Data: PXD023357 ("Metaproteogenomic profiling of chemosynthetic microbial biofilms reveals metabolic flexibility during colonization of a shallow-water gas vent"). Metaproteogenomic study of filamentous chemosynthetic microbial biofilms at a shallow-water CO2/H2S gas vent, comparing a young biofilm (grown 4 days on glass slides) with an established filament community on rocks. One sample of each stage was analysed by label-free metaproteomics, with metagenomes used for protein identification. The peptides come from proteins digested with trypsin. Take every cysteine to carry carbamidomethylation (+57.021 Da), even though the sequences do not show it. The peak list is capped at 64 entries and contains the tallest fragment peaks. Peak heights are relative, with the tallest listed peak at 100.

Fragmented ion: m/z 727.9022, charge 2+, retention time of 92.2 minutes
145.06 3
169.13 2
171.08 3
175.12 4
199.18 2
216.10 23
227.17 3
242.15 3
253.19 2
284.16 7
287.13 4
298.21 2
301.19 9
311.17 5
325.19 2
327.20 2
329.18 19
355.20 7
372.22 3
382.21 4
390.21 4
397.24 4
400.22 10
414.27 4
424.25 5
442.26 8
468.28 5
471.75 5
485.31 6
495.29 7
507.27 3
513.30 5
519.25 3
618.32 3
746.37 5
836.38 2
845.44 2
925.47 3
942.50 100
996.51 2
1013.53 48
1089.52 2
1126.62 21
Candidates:
1. SGALLAPVQVESQR (0.99)
Modifications: none
Formula: C62H107N19O21
Theoretical neutral mass: 1453.7889 Da
Error: +0.7 ppm
Bond coverage: 11 of 13
Neutral mass: 1453.790 Da
Order not fixed by the main ion series: S1-G2, S12-Q13
Peak identities:
m/z 145.06: b(2)+
m/z 175.12: y(1)+
m/z 199.18: internal-LL-CO
m/z 216.10: b(3)+
m/z 227.17: internal-LL
m/z 242.15: internal-GAL
m/z 298.21: internal-ALL
m/z 301.19: a(4)+
m/z 311.17: b(4)-H2O+
m/z 325.19: internal-PVQ
m/z 327.20: internal-VQV
m/z 329.18: b(4)+
m/z 390.21: y(3)+
m/z 414.27: a(5)+
m/z 424.25: b(5)-H2O+
m/z 442.26: b(5)+
m/z 471.75: y(8)++
m/z 485.31: a(6)+
m/z 495.29: b(6)-H2O+
m/z 507.27: y(9)++
m/z 513.30: b(6)+
m/z 519.25: y(4)+
m/z 618.32: y(5)+
m/z 746.37: y(6)+
m/z 845.44: y(7)+
m/z 925.47: y(8)-NH3+
m/z 942.50: y(8)+
m/z 996.51: y(9)-NH3+
m/z 1013.53: y(9)+
m/z 1126.62: y(10)+